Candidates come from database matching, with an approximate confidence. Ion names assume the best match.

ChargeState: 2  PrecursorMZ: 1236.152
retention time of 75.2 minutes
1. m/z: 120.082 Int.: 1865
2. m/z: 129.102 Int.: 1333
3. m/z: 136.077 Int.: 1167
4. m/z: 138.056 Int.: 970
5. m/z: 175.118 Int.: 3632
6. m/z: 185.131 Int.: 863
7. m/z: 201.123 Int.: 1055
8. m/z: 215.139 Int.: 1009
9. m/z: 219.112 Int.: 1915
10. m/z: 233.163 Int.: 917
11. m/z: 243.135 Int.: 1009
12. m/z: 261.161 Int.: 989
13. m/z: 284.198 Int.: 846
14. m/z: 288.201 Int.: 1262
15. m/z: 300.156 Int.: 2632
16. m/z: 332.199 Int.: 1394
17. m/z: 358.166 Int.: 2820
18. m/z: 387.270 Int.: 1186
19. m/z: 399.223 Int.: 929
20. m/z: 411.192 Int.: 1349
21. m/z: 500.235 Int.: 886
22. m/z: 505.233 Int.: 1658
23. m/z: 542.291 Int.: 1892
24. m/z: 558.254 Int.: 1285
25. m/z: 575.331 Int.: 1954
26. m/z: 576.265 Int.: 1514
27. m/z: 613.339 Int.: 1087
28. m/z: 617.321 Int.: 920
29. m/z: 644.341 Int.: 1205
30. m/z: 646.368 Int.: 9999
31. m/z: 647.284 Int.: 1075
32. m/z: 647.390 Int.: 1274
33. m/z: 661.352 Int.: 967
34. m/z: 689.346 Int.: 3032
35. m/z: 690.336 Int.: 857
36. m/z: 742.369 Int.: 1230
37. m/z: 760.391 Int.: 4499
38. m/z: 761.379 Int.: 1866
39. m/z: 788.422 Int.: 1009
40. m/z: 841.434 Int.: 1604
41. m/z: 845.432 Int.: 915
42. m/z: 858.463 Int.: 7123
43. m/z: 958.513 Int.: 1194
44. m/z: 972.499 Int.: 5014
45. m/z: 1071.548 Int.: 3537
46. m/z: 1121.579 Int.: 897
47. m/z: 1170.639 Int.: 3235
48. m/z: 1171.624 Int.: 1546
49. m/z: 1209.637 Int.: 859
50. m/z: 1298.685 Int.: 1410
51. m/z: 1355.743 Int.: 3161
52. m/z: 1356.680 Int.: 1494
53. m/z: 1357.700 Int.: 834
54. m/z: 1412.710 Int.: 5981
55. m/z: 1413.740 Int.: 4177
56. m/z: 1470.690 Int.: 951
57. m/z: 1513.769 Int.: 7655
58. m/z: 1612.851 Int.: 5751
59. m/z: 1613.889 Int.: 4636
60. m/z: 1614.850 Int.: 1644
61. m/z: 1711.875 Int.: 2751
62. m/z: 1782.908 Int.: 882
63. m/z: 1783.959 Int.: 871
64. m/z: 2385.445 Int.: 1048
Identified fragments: y(1) +R 175.12, y(2) +L 288.20, y(3) +V 387.27, y(5) +GM 575.33, y(6) +A 646.37, y(8) +PD 858.46, y(9) +N 972.50, y(10) +V 1071.55, y(11) +V 1170.64, y(12) +Q 1298.69, y(14) +GG 1412.71, y(15) +T 1513.77, y(16) +V 1612.85, b(2) +AF 219.11, b(3) +L 332.20, b(5) +ED 576.27, b(6) +L 689.35, b(7) +A 760.39, b(9) +VV 958.51, b(5)-H2O 558.25, b(7)-H2O 742.37, b(8)-H2O 841.43, a(6) 661.35, internal VT 201.12, internal LE-CO 215.14, internal FL-CO 233.16, internal LE 243.14, internal FL 261.16, internal DLA 300.16, internal DLAV 399.22, imm(F) 120.08
Top candidate: AFLEDLAVVTGGQVVNPDAGMVLR
Match probability: 99%
Monoisotopic mass: 2470.2890 Da
Share of listed intensity explained: 64%
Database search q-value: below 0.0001
Organism: Mycobacterium tuberculosis
Neutral mass: 2470.289 Da
Residues whose order the peaks leave open: A1-F2, E4-D5, P17-D18, G20-M21

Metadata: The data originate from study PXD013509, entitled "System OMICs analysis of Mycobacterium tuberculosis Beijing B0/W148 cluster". Sampled organism(s): Mycobacterium tuberculosis. Digestion enzyme: trypsin. MS instrument: Q Exactive.